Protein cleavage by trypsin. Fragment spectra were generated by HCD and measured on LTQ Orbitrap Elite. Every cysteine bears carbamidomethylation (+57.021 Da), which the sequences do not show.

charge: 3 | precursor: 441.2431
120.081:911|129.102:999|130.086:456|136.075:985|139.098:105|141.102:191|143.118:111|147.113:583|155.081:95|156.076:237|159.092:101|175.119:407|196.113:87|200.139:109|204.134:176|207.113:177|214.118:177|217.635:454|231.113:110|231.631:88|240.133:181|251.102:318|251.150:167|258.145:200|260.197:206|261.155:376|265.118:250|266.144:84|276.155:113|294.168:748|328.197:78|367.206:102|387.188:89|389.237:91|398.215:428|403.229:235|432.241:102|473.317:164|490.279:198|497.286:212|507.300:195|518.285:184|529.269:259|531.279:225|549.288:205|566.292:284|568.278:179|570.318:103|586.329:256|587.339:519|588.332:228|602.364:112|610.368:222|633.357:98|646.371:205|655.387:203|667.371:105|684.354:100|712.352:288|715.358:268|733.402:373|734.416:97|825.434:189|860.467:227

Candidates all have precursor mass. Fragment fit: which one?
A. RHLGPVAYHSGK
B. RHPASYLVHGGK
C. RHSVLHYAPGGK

RHPASYLVHGGK, listed as B. Matching b and y ions: 3 for A, 14 for B and 5 for C.

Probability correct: 99%
Fragment ions: y1 147.113 | y2 204.134 | y3 261.155 | y4 398.215 | y5 497.286 | y6 610.368 | y8 860.467 | b2 294.168 | b3++ 196.113 | b4++ 231.631 | b5 549.288 | b6 712.352 | b7 825.434 | b9++ 531.279 | y1-H2O 129.102 | y1-NH3 130.086 | b2-H2O 276.155 | b5-H2O++ 266.144 | a6 684.354 | imm(Y) 136.075